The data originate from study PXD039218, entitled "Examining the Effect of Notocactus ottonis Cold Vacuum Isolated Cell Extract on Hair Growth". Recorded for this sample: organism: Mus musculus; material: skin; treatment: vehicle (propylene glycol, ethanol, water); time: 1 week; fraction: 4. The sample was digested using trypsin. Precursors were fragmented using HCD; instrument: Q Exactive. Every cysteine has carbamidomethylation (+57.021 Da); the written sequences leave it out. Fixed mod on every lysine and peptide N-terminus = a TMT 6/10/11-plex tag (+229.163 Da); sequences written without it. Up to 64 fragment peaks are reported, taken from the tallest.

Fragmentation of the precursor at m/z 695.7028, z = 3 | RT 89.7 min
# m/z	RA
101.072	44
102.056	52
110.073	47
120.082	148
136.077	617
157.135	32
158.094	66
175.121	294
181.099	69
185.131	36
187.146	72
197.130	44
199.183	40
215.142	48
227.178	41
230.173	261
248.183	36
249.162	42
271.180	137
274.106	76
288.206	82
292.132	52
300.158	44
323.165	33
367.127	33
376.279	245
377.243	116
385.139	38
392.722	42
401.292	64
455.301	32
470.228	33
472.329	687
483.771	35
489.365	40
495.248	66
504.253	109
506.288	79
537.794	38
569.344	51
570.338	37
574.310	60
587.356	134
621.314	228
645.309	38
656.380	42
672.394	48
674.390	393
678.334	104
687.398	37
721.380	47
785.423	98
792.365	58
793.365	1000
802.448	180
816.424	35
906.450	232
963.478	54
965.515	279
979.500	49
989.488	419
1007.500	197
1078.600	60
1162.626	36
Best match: FEDGDLTLYQSN(+0.98)AILR
Confidence: 0.99
Mods: deamidation on N12
Chemical formula: C90[13C]4H146N21[15N]O31
Calculated monoisotopic mass: 2084.0629 Da
Explained intensity: 83%
Backbone bonds with an ion: 15 of 15
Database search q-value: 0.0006
Measured neutral mass: 2084.087 Da
Explained peaks:
101.072  immonium Q
102.056  immonium E
120.082  immonium F
136.077  immonium Y
157.135  int AI-CO
158.094  y1-NH3
175.121  y1
185.131  int AI
187.146  int LT-CO
197.130  int LT-H2O
199.183  int IL-CO
215.142  int LT
227.178  int IL
230.173  whole tag
271.180  y2-NH3
274.106  int SN(+0.98)A
288.206  y2
292.132  int YQ
300.158  int N(+0.98)AI
377.243  b1
392.722  y7-H2O 2+
401.292  y3
455.301  y4-NH3
472.329  y4
506.288  b2
587.356  y5
621.314  b3
656.380  y6-H2O
674.390  y6
678.334  b4
785.423  y7-NH3
793.365  b5
802.448  y7
906.450  b6
965.515  y8
979.500  a7
989.488  b7-H2O
1007.500  b7
1078.600  y9
1162.626  y10-NH3